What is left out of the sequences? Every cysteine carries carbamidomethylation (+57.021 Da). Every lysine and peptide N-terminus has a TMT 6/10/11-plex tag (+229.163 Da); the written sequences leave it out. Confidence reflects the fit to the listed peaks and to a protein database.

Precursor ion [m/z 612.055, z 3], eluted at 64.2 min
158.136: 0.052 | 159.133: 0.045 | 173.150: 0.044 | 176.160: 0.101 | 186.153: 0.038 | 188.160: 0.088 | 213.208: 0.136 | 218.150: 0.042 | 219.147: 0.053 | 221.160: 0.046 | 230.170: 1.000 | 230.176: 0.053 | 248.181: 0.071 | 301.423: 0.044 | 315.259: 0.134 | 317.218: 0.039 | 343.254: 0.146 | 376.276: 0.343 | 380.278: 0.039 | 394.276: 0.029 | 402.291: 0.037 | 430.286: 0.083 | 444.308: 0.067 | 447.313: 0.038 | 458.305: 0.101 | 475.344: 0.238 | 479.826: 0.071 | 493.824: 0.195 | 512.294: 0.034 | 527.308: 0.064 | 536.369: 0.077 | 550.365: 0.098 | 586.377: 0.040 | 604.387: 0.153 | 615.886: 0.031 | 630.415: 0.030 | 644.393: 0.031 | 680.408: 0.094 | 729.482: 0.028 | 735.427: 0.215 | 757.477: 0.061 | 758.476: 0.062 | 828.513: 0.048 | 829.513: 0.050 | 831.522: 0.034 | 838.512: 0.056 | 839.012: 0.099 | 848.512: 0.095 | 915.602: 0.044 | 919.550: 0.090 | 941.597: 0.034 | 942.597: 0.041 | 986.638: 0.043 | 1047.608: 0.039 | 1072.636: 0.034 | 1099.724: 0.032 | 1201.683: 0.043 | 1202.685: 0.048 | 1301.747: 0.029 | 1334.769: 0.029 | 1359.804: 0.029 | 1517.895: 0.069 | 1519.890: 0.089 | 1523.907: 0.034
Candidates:
#1 LSKQALMEVK (confident, 99%)
Monoisotopic mass: 1833.1366 Da; Matched intensity: 61%; Bond coverage: 9 of 9; Source protein: Hexokinase-1 (Hk1, P17710); Location: 535-544; Organism: Mus musculus; Stretches of unproven order: none
Peak labels: 376.276 (y1 +K), 475.344 (y2 +V), 604.387 (y3 +E), 735.427 (y4 +M), 848.512 (y5 +L), 919.550 (y6 +A), 1047.608 (y7 +Q), 343.254 (b1 +L), 430.286 (b2 +S), 394.276 (b3++ +K), 915.602 (b4 +Q), 458.305 (b4++), 986.638 (b5 +A), 493.824 (b5++), 1099.724 (b6 +L), 550.365 (b6++), 615.886 (b7++ +M), 1359.804 (b8 +E), 680.408 (b8++), 586.377 (y3-H2O), 315.259 (a1), 402.291 (a2), 644.393 (int. SKQA), 230.170 (whole tag)

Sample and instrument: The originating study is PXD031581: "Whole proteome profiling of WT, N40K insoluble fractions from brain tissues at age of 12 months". Biological source: Mus musculus. Recorded for this sample: run type: fraction series; material: hippocampus; time: 12 months of age; extract: RIPA-insoluble fraction (8 M urea, 2% SDS); tmt mix: wild type and N40K transgenic; fraction: 34. Enzyme: trypsin. Mass spectrometer: Q Exactive HF. Fragmentation method: HCD.